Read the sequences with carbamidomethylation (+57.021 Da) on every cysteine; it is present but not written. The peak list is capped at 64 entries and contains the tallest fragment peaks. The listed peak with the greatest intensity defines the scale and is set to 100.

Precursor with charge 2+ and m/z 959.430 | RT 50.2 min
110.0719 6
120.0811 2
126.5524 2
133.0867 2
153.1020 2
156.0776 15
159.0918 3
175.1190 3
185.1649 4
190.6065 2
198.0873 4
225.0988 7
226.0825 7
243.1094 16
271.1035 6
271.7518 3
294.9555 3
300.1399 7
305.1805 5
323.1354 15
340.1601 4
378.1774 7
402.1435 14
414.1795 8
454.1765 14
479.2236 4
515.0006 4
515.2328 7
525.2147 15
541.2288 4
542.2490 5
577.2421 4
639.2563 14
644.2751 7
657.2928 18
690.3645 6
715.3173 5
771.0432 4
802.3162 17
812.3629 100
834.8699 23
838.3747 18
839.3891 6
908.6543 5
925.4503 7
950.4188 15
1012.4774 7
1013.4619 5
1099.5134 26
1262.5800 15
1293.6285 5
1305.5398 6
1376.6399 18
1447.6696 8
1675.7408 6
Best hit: QNPMANYSSIPAEIMDH, 0.99
Mods: none
Calculated monoisotopic mass: 1916.8397 Da
Intensity explained: 78%
Protein's organism: Homo sapiens
Residues whose order the peaks leave open: Q1-N2
What each peak is: H immonium at 110.07, y1 at 156.08, b2-H2O at 225.10, b2-NH3 at 226.08, b2 at 243.11, y2 at 271.10, int PMA at 300.14, b3-NH3 at 323.14, b3 at 340.16, y3 at 402.14, int NPMA at 414.18, b4-NH3 at 454.18, y4 at 515.23, b5-NH3 at 525.21, b5 at 542.25, b6-NH3 at 639.26, y5 at 644.28, int PAEIMD at 657.29, y6 at 715.32, b7-NH3 at 802.32, y7 at 812.36, y15 2+ at 838.37, y8 at 925.45, precursor-H2O 2+ at 950.42, y9 at 1012.48, y10 at 1099.51, y11 at 1262.58, y12 at 1376.64, y13 at 1447.67, y15 at 1675.74

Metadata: Source species: Homo sapiens. Fragmentation technique: HCD.